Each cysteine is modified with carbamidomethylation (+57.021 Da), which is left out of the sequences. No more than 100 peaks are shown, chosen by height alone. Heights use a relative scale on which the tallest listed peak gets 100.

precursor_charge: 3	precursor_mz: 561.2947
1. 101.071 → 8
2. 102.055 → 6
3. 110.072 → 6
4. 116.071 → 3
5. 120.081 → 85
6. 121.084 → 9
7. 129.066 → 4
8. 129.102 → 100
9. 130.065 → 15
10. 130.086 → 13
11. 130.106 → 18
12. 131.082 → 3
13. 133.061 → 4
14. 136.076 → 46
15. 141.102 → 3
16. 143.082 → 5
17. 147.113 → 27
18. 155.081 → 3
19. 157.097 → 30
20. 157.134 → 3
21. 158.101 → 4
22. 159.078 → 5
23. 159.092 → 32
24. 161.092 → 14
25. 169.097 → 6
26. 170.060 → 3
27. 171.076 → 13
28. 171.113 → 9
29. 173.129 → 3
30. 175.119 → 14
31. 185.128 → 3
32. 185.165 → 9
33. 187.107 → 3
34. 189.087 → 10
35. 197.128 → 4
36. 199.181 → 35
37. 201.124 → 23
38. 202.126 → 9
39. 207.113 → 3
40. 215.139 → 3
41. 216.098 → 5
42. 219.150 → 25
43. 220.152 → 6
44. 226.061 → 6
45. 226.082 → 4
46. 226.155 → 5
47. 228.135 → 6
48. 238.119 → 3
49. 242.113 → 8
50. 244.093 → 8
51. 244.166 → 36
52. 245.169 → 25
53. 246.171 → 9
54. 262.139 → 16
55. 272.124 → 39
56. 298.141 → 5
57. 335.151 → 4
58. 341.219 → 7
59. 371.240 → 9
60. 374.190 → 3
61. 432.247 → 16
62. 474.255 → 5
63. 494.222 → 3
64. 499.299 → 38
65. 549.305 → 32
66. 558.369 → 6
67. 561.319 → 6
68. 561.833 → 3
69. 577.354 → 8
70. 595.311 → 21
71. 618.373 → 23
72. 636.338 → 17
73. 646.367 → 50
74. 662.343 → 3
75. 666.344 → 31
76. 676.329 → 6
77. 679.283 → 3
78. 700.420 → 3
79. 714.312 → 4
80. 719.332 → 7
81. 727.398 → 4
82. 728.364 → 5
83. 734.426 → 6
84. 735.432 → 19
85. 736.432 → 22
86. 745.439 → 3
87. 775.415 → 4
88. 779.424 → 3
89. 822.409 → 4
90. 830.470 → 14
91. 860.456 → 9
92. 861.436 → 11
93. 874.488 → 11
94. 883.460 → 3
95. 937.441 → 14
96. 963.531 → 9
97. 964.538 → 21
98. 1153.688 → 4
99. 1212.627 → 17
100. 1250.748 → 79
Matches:
1. RTIQFVDWSPTGFK, very high, 99%
Modifications: none | Formula: C79H116N20O21 | Monoisotopic mass: 1680.8624 Da | Mass error: -0.1 ppm | Intensity explained: 39% | Organism: Trypanosoma brucei | Measured neutral mass: 1680.862 Da | Residues the ladder does not order: R1-I3, P10-T11, G12-F13
Fragment ions: immonium Q 101.071; immonium F 120.081; immonium F M+1 121.084; y1-H2O 129.102; y1-NH3 130.086; y1-H2O M+1 130.106; y1 147.113; immonium W 159.092; b3 371.240; b4 499.299; y5 549.305; a5 618.373; y6 636.338; b5 646.367; b11++ 666.344; b6 745.439; y7 822.409; b7 860.456; y8 937.441; b10-H2O 1212.627

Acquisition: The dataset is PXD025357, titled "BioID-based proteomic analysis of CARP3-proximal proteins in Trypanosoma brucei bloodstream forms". The sample was obtained from Trypanosoma brucei. The sample: material: cells; time: bloodstream form. Protease: trypsin. Note that the instrument was Q Exactive. Peaks come from MaxQuant's processed lists, in which most multiply charged fragments are given as 1+.